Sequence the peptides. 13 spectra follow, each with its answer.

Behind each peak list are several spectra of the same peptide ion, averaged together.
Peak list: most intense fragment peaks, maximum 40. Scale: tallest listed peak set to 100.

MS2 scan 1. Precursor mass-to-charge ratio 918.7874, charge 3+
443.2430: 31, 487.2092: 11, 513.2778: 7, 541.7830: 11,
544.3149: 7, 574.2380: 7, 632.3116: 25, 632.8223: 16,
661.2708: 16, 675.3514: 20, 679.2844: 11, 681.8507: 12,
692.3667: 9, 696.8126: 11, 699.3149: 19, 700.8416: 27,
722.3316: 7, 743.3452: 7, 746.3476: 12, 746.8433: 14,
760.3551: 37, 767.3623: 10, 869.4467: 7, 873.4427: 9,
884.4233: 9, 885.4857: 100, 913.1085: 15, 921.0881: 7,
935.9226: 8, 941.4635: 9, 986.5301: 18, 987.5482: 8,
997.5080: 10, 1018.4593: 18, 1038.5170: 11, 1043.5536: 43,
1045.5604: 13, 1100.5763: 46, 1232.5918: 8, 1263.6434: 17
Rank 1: EFLDSSPLETLC(+57.02)VYGGTPIMQQIR [very likely]
What each peak is: y7++ = 443.2430, b4-H2O = 487.2092, y9-H2O++ = 513.2778, y10-H2O++ = 541.7830, y4 = 544.3149, b5-H2O = 574.2380, y11++ = 632.3116, y11++ M+1 = 632.8223, b6-H2O = 661.2708, y5 = 675.3514, b6 = 679.2844, y12++ = 681.8507, y7 = 885.4857, p-NH3+++ = 913.1085, y8 = 986.5301, y8 M+1 = 987.5482, b9 = 1018.4593, y18++ = 1038.5170, y9 = 1043.5536, y10 = 1100.5763, b11 = 1232.5918, y11 = 1263.6434

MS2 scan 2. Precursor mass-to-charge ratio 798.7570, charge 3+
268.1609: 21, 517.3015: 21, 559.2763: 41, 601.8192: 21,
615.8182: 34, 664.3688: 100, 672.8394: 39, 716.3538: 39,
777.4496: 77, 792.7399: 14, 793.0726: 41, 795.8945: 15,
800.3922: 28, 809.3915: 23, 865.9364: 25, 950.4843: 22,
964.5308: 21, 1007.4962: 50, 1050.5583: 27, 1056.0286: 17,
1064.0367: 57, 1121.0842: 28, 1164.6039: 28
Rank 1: GPILDEVHQQINSWIFQITR [very likely]
What each peak is: b3 = 268.1609, y4 = 517.3015, b10++ = 559.2763, b11++ = 615.8182, y5 = 664.3688, b12++ = 672.8394, b13++ = 716.3538, y6 = 777.4496, p-H2O+++ = 792.7399, p-NH3+++ = 793.0726, b14-H2O++ = 800.3922, b14++ = 809.3915, b15++ = 865.9364, y16++ = 1007.4962, y8 = 1050.5583, y17++ = 1064.0367, y9 = 1164.6039

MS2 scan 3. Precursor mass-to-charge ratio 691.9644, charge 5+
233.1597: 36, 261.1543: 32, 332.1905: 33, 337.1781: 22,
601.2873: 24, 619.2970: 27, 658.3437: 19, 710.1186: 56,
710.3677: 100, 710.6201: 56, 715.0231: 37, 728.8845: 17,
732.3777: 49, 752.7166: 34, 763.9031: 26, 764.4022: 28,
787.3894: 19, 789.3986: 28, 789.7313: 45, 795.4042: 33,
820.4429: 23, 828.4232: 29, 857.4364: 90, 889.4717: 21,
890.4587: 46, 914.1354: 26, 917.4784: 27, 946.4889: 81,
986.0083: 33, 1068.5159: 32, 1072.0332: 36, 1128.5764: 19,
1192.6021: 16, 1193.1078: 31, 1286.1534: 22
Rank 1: FLAASEPAVSVQLGDHGHLAYSHTNQALLRPR [very likely]
What each peak is: a2 = 233.1597, b2 = 261.1543, b3 = 332.1905, b6-H2O = 601.2873, b6 = 619.2970, y19+++ = 715.0231, y20+++ = 752.7166, y13++ = 763.9031, y13++ M+1 = 764.4022, b8 = 787.3894, y21+++ = 795.4042, y14++ = 820.4429, y22+++ = 828.4232, y23+++ = 857.4364, y24+++ = 890.4587, y25+++ = 914.1354, y16++ = 917.4784, y26+++ = 946.4889, y17++ = 986.0083, y19++ = 1072.0332, y20++ = 1128.5764, y21++ = 1192.6021, y21++ M+1 = 1193.1078

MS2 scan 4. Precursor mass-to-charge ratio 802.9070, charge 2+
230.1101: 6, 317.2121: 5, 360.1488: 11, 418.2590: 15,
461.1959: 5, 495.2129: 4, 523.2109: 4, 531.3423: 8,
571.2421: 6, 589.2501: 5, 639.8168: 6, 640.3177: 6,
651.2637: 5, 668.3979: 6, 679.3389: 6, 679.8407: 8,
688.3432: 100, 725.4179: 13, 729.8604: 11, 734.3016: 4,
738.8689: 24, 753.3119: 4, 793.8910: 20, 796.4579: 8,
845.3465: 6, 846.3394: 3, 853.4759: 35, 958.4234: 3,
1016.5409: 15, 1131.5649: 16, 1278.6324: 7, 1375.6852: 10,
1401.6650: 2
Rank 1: GATPFDYGAGHITLGK [near certain]
What each peak is: b3 = 230.1101, y3 = 317.2121, int PFD = 360.1488, y4 = 418.2590, int TPFD = 461.1959, int PFDY = 523.2109, y5 = 531.3423, b6-H2O = 571.2421, b6 = 589.2501, y12++ = 639.8168, y12++ M+1 = 640.3177, int PFDYGA = 651.2637, y6 = 668.3979, y13-H2O++ = 679.3389, y13-NH3++ = 679.8407, y13++ = 688.3432, y7 = 725.4179, b7-H2O = 734.3016, y14++ = 738.8689, p-H2O++ = 793.8910, y8 = 796.4579, y9 = 853.4759, y10 = 1016.5409, y11 = 1131.5649, y12 = 1278.6324, y13 = 1375.6852, b14 = 1401.6650

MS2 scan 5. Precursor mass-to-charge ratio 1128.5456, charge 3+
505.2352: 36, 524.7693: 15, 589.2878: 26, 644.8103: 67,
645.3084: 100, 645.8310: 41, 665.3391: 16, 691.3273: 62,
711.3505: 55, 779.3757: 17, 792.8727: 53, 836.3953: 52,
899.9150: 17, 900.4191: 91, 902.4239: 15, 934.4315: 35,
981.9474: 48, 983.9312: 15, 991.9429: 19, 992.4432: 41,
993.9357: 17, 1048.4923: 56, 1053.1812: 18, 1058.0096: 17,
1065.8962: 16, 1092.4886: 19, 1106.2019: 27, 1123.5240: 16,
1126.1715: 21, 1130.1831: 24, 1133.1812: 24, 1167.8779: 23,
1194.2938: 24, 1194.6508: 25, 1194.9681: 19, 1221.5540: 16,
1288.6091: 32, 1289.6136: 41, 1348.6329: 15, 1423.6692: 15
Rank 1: GLDHGAWVPLMLMYPDADIPVC(+57.02)QLSVQSDR [very likely]
What each peak is: y4 = 505.2352, b11++ = 589.2878, y11++ = 644.8103, y11++ M+1 = 645.3084, b12++ = 645.8310, y6 = 691.3273, b13++ = 711.3505, b14++ = 792.8727, b8 = 836.3953, y16++ = 900.4191, b17++ = 934.4315, y17++ = 981.9474, b18++ = 991.9429, b18++ M+1 = 992.4432, b19++ = 1048.4923, y9 = 1092.4886, y11 = 1288.6091, y11 M+1 = 1289.6136

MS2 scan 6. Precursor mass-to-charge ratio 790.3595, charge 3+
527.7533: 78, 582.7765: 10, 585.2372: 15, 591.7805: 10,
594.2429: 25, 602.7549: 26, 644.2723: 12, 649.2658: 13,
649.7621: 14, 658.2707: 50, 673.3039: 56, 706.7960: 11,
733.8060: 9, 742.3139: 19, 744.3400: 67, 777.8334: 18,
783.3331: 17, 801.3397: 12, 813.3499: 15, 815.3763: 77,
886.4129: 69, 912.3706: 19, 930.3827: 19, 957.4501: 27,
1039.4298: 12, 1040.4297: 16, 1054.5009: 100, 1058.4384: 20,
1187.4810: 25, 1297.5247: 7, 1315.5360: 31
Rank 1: EFSAGHATEQEQPAAAAGDDAAPK [very likely]
What each peak is: y12++ = 527.7533, y13-H2O++ = 582.7765, b11-H2O++ = 585.2372, y13++ = 591.7805, b11++ = 594.2429, b12-H2O++ = 649.2658, b12-NH3++ = 649.7621, b12++ = 658.2707, y7 = 673.3039, b13++ = 706.7960, b14-NH3++ = 733.8060, b14++ = 742.3139, y8 = 744.3400, b15++ = 777.8334, b8-H2O = 783.3331, b8 = 801.3397, b16++ = 813.3499, y9 = 815.3763, y10 = 886.4129, b9-H2O = 912.3706, b9 = 930.3827, y11 = 957.4501, b10-H2O = 1040.4297, y12 = 1054.5009, b10 = 1058.4384, b11 = 1187.4810, b12-H2O = 1297.5247, b12 = 1315.5360

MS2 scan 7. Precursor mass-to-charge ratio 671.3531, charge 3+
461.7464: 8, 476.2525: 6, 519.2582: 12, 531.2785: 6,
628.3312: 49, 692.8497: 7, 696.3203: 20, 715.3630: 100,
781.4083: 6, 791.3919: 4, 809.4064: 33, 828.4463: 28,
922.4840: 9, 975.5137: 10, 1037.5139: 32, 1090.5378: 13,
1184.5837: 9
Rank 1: GHLSVSDLLDFISPVQER [very likely]
What each peak is: b9++ = 461.7464, b5-H2O = 476.2525, b10++ = 519.2582, y4 = 531.2785, y5 = 628.3312, b13++ = 692.8497, b7 = 696.3203, y6 = 715.3630, a8 = 781.4083, b8-H2O = 791.3919, b8 = 809.4064, y7 = 828.4463, b9 = 922.4840, y8 = 975.5137, b10 = 1037.5139, y9 = 1090.5378, b11 = 1184.5837

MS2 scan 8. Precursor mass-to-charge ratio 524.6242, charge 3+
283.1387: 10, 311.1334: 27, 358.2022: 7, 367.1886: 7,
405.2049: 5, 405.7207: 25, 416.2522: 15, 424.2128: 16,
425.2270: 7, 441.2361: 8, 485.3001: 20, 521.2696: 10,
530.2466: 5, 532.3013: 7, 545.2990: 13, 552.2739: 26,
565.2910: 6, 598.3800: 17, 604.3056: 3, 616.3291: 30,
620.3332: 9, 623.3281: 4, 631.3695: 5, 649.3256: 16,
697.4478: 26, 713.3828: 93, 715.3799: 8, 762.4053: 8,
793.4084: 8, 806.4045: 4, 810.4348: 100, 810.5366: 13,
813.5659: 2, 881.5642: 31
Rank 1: FYLQPLPPAEAVAR [near certain]
What each peak is: a2 = 283.1387, b2 = 311.1334, int YLQ = 405.2049, y8++ = 405.7207, y4 = 416.2522, b3 = 424.2128, y5 = 545.2990, b4 = 552.2739, int PPAEAV = 565.2910, y6 = 616.3291, b5 = 649.3256, y7 = 713.3828, b6 = 762.4053, y8-NH3 = 793.4084, y8 = 810.4348

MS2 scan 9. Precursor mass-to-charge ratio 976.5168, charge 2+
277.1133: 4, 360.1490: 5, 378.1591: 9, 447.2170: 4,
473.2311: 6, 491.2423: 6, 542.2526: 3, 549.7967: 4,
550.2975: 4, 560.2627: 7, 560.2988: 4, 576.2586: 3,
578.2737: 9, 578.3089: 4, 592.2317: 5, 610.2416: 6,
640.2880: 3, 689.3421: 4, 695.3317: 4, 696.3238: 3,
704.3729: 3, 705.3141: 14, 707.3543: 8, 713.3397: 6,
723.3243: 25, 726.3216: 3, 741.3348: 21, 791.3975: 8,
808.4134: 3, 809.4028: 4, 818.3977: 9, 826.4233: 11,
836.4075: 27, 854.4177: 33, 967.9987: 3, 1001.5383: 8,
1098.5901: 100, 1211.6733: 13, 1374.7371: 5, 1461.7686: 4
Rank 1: FETLSYLPPLSTDDLLK [near certain]
What each peak is: b2 = 277.1133, b3-H2O = 360.1490, b3 = 378.1591, b4-H2O = 473.2311, b4 = 491.2423, y10++ = 549.7967, y10++ M+1 = 550.2975, b5-H2O = 560.2627, b5 = 578.2737, y6 = 704.3729, a6 = 713.3397, b6-H2O = 723.3243, b6 = 741.3348, y7 = 791.3975, a7 = 826.4233, b7-H2O = 836.4075, b7 = 854.4177, p-NH3++ = 967.9987, y9 = 1001.5383, y10 = 1098.5901, y11 = 1211.6733, y12 = 1374.7371, y13 = 1461.7686

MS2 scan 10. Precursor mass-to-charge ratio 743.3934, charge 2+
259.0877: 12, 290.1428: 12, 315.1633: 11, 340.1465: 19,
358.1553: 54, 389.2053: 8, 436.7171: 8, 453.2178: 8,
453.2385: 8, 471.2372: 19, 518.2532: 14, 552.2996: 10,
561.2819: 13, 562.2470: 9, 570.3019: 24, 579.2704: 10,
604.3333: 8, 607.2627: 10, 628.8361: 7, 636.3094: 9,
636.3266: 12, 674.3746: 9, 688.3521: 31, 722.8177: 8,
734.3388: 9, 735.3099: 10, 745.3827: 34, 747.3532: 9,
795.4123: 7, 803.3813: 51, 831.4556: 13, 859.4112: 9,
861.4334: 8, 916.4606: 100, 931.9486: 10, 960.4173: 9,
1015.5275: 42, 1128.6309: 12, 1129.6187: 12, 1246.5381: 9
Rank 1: EEVLVIDGIEVDR [near certain]
What each peak is: b2 = 259.0877, y2 = 290.1428, b3-H2O = 340.1465, b3 = 358.1553, y3 = 389.2053, b4-H2O = 453.2385, b4 = 471.2372, y4 = 518.2532, b5-H2O = 552.2996, b5 = 570.3019, y6 = 688.3521, y7 = 803.3813, y8 = 916.4606, y9 = 1015.5275, y10 = 1128.6309, y10 M+1 = 1129.6187

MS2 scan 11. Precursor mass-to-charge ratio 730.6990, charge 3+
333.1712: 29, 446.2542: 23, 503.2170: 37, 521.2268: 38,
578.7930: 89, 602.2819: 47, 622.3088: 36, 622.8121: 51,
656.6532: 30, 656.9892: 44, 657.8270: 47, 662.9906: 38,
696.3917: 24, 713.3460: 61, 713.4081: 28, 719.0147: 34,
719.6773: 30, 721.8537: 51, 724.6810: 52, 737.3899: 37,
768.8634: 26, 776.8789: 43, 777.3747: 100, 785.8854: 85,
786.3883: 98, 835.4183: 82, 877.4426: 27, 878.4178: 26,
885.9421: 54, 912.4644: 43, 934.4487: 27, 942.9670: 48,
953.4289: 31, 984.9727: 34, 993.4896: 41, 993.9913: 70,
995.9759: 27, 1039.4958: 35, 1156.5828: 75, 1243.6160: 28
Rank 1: GFTNTVQQASPFSEHLLGEK [near certain]
What each peak is: y3 = 333.1712, y4 = 446.2542, b5-H2O = 503.2170, b5 = 521.2268, y10++ = 578.7930, b6-H2O = 602.2819, y11++ = 622.3088, y11++ M+1 = 622.8121, y12++ = 657.8270, y6 = 696.3917, y13-NH3++ = 713.3460, y13++ = 721.8537, p-H2O+++ = 724.6810, y14-H2O++ = 776.8789, y14-NH3++ = 777.3747, y14++ = 785.8854, y14++ M+1 = 786.3883, y15++ = 835.4183, y16++ = 885.9421, y8 = 912.4644, y17-NH3++ = 934.4487, y17++ = 942.9670, y18-NH3++ = 984.9727, y18++ = 993.4896, y18++ M+1 = 993.9913, y10 = 1156.5828, y11 = 1243.6160

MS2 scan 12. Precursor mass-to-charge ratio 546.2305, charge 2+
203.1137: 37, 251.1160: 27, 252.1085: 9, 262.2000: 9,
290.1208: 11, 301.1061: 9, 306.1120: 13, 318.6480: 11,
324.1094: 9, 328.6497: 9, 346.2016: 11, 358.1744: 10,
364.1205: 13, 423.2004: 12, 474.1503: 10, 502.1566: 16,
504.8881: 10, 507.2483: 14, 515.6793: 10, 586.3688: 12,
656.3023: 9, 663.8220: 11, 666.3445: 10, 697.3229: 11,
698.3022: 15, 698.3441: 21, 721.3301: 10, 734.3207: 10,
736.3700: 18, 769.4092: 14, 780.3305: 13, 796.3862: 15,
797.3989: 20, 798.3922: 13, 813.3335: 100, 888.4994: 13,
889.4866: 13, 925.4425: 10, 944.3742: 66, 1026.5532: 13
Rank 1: FMDDMSAFK [very likely]
What each peak is: a2 = 251.1160, int MSA = 290.1208, y6 = 698.3022, y7 = 813.3335, y8 = 944.3742

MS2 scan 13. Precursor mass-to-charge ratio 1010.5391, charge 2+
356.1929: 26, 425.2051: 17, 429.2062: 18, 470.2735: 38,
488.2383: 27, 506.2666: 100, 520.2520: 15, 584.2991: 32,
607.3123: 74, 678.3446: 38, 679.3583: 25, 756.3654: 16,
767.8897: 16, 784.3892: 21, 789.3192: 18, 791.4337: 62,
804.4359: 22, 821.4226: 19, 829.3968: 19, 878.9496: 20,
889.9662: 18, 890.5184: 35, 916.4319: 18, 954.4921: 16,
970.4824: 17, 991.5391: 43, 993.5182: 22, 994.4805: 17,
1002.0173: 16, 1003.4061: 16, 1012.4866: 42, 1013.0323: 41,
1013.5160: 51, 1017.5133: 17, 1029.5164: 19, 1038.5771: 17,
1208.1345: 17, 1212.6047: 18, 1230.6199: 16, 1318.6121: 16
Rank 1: GGGAILDSGTSLTVLATPAYR [near certain]
What each peak is: b5 = 356.1929, y4 = 506.2666, b7 = 584.2991, y5 = 607.3123, y6 = 678.3446, y6 M+1 = 679.3583, y15-NH3++ = 767.8897, y7 = 791.4337, b10 = 829.3968, y8 = 890.5184, b11 = 916.4319, y9 = 991.5391, p-NH3++ = 1002.0173, b12 = 1029.5164

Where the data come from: The origin of the sample is Zea mays. Tandem mass spectra were obtained by CID.